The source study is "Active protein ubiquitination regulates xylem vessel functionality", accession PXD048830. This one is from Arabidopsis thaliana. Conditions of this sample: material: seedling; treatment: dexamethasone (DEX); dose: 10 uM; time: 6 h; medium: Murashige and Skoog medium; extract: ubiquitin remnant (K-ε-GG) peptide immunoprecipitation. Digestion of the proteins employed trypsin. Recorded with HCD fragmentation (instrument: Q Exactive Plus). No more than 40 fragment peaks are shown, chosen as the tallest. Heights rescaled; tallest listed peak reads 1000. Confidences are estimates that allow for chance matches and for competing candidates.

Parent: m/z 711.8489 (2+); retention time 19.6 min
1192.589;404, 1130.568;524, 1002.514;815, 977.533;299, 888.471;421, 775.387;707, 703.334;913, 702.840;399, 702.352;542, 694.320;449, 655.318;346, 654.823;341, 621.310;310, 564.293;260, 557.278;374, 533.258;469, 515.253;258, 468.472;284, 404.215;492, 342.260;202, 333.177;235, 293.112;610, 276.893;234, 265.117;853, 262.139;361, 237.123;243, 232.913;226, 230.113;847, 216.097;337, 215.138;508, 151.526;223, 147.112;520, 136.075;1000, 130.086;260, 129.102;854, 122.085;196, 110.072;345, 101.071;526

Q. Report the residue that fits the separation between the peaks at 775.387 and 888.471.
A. A difference of 113.084 is observed; it matches leucine or isoleucine (L/I), residue mass 113.084.

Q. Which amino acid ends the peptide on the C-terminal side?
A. The residue is lysine (K).

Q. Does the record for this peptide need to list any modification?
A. Yes. What should be reported: a diglycine remnant of ubiquitin on K6.

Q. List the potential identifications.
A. YEQNLK(gg)EAADK
Confidence: confident

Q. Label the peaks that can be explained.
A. 136.075 imm. Y | 703.334 prec-NH3²⁺ | 129.102 y1-H2O | 265.117 a2 | 1002.514 y8 | 775.387 y6 | 293.112 b2 | 101.071 imm. Q | 1130.568 y9 | 147.112 y1 | 404.215 y4 | 533.258 y5 | 888.471 y7 | 702.840 prec-H2O²⁺ | 557.278 y9-NH3²⁺ | 262.139 y2 | 621.310 y10-H2O²⁺ | 130.086 y1-NH3 | 515.253 y5-H2O | 333.177 y3

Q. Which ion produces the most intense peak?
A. The peak at m/z 136.075 is the ion imm. Y, which here means the immonium ion of tyrosine.

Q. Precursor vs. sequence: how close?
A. The computed m/z is 711.8466; the error is therefore +3.2 ppm.